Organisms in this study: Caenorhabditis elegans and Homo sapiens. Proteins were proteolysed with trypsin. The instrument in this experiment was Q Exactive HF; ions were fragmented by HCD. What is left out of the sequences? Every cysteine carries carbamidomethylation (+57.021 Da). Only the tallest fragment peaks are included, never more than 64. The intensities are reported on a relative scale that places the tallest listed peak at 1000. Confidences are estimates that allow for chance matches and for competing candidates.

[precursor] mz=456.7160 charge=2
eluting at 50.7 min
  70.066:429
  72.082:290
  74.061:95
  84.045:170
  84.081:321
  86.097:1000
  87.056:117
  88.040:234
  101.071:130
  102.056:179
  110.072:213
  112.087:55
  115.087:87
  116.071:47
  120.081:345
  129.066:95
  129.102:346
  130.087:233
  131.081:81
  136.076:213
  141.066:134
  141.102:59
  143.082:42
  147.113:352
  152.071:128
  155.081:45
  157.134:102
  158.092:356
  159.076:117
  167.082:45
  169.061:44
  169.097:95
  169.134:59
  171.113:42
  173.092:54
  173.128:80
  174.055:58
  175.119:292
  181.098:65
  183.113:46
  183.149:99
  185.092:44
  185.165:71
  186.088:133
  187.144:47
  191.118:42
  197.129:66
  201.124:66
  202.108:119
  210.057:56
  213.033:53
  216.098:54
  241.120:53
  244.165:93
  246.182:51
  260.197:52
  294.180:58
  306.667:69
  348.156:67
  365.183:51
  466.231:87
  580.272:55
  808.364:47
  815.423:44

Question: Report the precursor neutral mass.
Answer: 911.417 Da, calculated as (m/z − 1.00728) × 2.

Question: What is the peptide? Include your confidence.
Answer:
1) NAFNTW[Dioxidation]K | 90%

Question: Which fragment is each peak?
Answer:
imm. T: 74.061
imm. K-NH3: 84.081
a1: 87.056
imm. F: 120.081
y1-H2O: 129.102
y1-NH3: 130.087
y1: 147.113
a2: 158.092
b2-NH3: 169.061
b2: 186.088
y2-NH3: 348.156
y2: 365.183
y3: 466.231
y4: 580.272

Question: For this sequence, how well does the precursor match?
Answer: The calculated value is m/z 456.7141, and the resulting error is +4.1 ppm.

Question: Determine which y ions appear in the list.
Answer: y1, y2, y3 and y4.

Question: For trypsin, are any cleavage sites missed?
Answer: No.

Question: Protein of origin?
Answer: Probable methylmalonate-semialdehyde/malonate-semialdehyde dehydrogenase [acylating], mitochondrial (alh-8, P52713, Caenorhabditis elegans), residues 78 to 84.